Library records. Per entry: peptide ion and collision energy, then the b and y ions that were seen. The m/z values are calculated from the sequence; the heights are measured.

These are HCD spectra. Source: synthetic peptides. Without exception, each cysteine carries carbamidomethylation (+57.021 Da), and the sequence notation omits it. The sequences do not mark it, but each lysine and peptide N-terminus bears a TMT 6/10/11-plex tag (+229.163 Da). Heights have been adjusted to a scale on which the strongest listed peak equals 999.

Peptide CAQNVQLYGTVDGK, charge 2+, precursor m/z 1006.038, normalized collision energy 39
376.276 [140] y1, 390.201 [420] b1, 433.297 [999] y2, 461.238 [240] b2, 548.324 [210] y3, 589.297 [300] b3, 647.393 [80] y4, 703.339 [519] b4
748.440 [60] y5, 802.408 [240] b5, 805.462 [190] y6, 930.466 [250] b6, 968.525 [130] y7, 1043.551 [90] b7, 1081.609 [60] y8, 1206.614 [30] b8
1209.668 [30] y9, 1263.635 [20] b9, 1308.736 [10] y10, 1422.779 [10] y11, 1578.778 [10] b12

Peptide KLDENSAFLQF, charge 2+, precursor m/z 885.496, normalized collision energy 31
166.086 [10] y1, 294.145 [60] y2, 407.229 [20] y3, 529.816 [50] b5++, 573.332 [220] b6++, 587.428 [40] b1, 608.851 [749] b7++, 682.385 [999] b8++
700.512 [20] b2, 738.927 [440] b9++, 802.956 [250] b10++, 815.539 [80] b3, 944.582 [20] b4, 1058.625 [40] b5, 1145.657 [40] b6, 1216.694 [100] b7
1363.762 [130] b8, 1476.846 [80] b9

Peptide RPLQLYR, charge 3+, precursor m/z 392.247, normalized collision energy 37
175.119 [999] y1, 193.639 [180] b1++, 298.708 [120] b3++, 338.182 [460] y2, 362.737 [799] b4++, 386.271 [40] b1, 395.235 [70] y6++, 419.279 [290] b5++
451.266 [629] y3, 483.324 [20] b2, 500.811 [150] b6++, 579.325 [460] y4, 596.408 [100] b3, 692.409 [170] y5, 724.467 [140] b4, 789.462 [559] y6
837.551 [40] b5

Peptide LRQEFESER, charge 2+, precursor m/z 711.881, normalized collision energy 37
175.119 [999] y1, 304.162 [60] y2, 343.254 [80] b1, 378.732 [80] b4++, 391.194 [330] y3, 499.355 [110] b2, 516.787 [130] b6++, 520.236 [30] y4
540.757 [30] y8++, 560.303 [80] b7++, 624.825 [160] b8++, 627.414 [30] b3, 667.305 [200] y5, 756.457 [130] b4, 796.347 [70] y6, 903.525 [40] b5
924.406 [140] y7, 1032.568 [170] b6, 1119.600 [40] b7, 1248.642 [340] b8

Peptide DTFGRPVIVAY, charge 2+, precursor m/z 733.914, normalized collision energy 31
182.081 [166] y1, 253.118 [136] y2, 345.197 [303] b1, 352.187 [15] y3, 403.722 [151] b5++, 446.245 [76] b2, 452.248 [15] b6++, 501.782 [182] b7++
558.324 [424] b8++, 593.313 [106] b3, 607.858 [863] b9++, 643.377 [999] b10++, 650.335 [76] b4, 661.392 [45] y6, 806.436 [136] b5, 874.515 [91] y8
1002.557 [61] b7, 1021.583 [136] y9, 1115.641 [91] b8, 1122.631 [469] y10, 1214.709 [91] b9, 1285.747 [30] b10

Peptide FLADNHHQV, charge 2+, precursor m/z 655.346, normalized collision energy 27
246.145 [60] y2, 377.239 [30] b1, 383.204 [330] y3, 464.248 [120] b6++, 490.323 [20] b2, 520.263 [30] y4, 532.777 [649] b7++, 561.360 [10] b3
596.807 [999] b8++, 634.306 [150] y5, 676.387 [240] b4, 790.430 [100] b5, 820.370 [20] y7, 927.489 [430] b6, 933.454 [20] y8, 1064.547 [50] b7

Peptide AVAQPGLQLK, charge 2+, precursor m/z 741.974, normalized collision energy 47
301.207 [999] b1, 376.276 [270] y1, 400.276 [689] b2, 471.313 [480] b3, 489.360 [180] y2, 599.371 [270] b4, 617.418 [70] y3, 696.424 [10] b5
730.502 [30] y4, 753.446 [60] b6, 787.524 [40] y5, 866.530 [30] b7, 884.577 [90] y6

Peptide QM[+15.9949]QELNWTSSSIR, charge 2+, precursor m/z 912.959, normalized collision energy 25
175.119 [666] y1, 358.229 [999] b1, 650.347 [333] y6, 762.365 [333] b4, 836.426 [333] y7, 875.449 [333] b5, 950.469 [333] y8, 989.492 [333] b6
1063.553 [666] y9, 1192.596 [333] y10, 1320.654 [333] y11, 1467.690 [666] y12

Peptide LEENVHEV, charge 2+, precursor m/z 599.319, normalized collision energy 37
118.086 [10] y1, 343.254 [80] b1, 384.188 [190] y3, 472.297 [120] b2, 476.258 [180] b6++, 483.256 [10] y4, 540.780 [120] b7++, 601.339 [210] b3
715.382 [999] b4, 814.451 [789] b5, 951.510 [20] b6

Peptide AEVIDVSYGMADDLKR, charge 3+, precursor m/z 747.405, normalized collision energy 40
175.119 [420] y1, 301.207 [270] b1, 323.234 [280] y3++, 380.748 [260] y4++, 430.250 [629] b2, 438.261 [40] y5++, 473.780 [30] y6++, 529.318 [589] b3
642.402 [240] b4, 645.461 [200] y3, 649.342 [60] y9++, 692.858 [50] y10++, 742.392 [120] y11++, 757.429 [999] b5, 760.488 [190] y4, 856.498 [190] b6
875.515 [70] y5, 943.530 [130] b7, 946.552 [60] y6, 970.503 [40] y15++, 1033.548 [70] b15++, 1077.592 [40] y7, 1134.614 [140] y8, 1163.615 [80] b9
1297.677 [50] y9, 1384.709 [110] y10, 1483.778 [80] y11, 1598.805 [70] y12

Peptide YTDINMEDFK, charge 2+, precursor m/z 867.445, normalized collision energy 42
376.276 [350] y1, 393.234 [330] b1, 494.281 [110] b2, 523.344 [400] y2, 609.308 [999] b3, 638.371 [110] y3, 722.392 [110] b4, 767.414 [40] y4
836.435 [220] b5, 898.454 [50] y5, 1012.497 [50] y6, 1096.518 [40] b7, 1125.581 [40] y7, 1211.545 [70] b8

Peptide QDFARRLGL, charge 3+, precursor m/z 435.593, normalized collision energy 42
120.081 [859] imm. F, 132.102 [120] y1, 189.123 [80] y2, 343.227 [20] y6++, 358.229 [370] b1, 416.761 [160] y7++, 424.235 [60] b5++, 458.309 [70] y4
473.256 [999] b2, 620.324 [100] b3, 691.361 [40] b4, 847.462 [20] b5

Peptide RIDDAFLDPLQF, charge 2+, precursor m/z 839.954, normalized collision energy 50
166.086 [484] y1, 294.145 [30] y2, 386.271 [363] b1, 474.261 [182] b6++, 499.355 [106] b2, 530.803 [61] b7++, 588.317 [136] b8++, 614.382 [560] b3
729.409 [999] b4, 800.446 [227] b5, 947.515 [182] b6, 1060.599 [30] b7, 1175.626 [91] b8

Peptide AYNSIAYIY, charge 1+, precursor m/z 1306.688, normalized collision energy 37
301.207 [380] b1, 464.271 [290] b2, 578.314 [589] b3, 665.346 [999] b4, 778.430 [579] b5, 849.467 [659] b6, 1012.530 [150] b7, 1125.614 [20] b8